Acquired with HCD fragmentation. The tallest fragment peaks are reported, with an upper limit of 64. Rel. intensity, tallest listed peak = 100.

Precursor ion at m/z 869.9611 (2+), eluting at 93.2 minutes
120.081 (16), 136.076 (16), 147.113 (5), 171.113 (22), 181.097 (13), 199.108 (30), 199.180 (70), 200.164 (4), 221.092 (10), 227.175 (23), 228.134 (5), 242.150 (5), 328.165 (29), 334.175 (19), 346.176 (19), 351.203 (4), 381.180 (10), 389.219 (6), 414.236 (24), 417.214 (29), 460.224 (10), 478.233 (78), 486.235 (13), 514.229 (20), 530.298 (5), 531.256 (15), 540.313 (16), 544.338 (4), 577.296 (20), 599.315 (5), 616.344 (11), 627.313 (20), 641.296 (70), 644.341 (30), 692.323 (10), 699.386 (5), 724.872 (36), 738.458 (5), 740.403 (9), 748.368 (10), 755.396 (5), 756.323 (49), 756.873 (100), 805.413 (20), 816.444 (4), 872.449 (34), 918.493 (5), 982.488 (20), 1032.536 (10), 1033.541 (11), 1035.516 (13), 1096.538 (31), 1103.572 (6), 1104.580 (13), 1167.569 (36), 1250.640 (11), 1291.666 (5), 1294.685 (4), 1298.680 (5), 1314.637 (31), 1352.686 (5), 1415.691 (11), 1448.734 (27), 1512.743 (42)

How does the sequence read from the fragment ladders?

Precursor m/z = 869.9611, charge = 2+, neutral mass = 1737.908 Da.

y series, C-terminal end first, starting from the mass of water plus a proton (19.018):
y1 147.113: +128.095 = K
y3 381.180: +234.067 = perhaps M(+15.99) + S (order unknown)
y4 478.233: +97.053 = P
y5 641.296: +163.063 = Y
y6 756.323: +115.027 = D
y8 982.488: +226.165 = a gap consistent with L/I + L/I
y9 1096.538: +114.050 = N
y10 1167.569: +71.031 = A
y11 1314.637: +147.068 = F
y12 1415.691: +101.054 = T
y13 1512.743: +97.052 = P
The last y ion falls 226.17 short of MH+, which corresponds to a gap consistent with L/I + L/I

Putting the steps together: <gap 226.17>PTFAN<gap 226.165>DYP<gap 234.067>K. This is not a full sequence.

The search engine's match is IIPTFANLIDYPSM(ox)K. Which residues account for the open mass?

II weighs 226.168, for the gap of 226.17.
LI weighs 226.168, for the gap of 226.165.
SM(ox) weighs 234.067, for the gap of 234.067.
Its calculated mass is 1737.901 Da, and the precursor gives 1737.908.

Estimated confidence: almost certain, 99%
Annotation:
y1+ 147.113
y3+ 381.180
y4+ 478.233
y5+ 641.296
y6+ 756.323
y8+ 982.488
y9+ 1096.538
y10+ 1167.569
y11+ 1314.637
y12+ 1415.691
y13+ 1512.743
y13++ 756.873
b2+ 227.175
y4-CH4SO+ 414.236
y4-H2O+ 460.224
y5-CH4SO+ 577.296
y6-CH4SO+ 692.323
y7-CH4SO+ 805.413
y8-CH4SO+ 918.493
y9-CH4SO+ 1032.536
y10-CH4SO+ 1103.572
y11-CH4SO+ 1250.640
y13-CH4SO+ 1448.734
y13-CH4SO++ 724.872
b7-NH3+ 740.403
a2+ 199.180
int PT-CO 171.113
int PT-H2O 181.097
int PT 199.108
int NL 228.134
int PTF-H2O 328.165
int PTF 346.176
int PTFA 417.214
int PTFAN 531.256
int PTFANL 644.341
F immonium 120.081
Y immonium 136.076
y9-CH4SO+ iso1 1033.541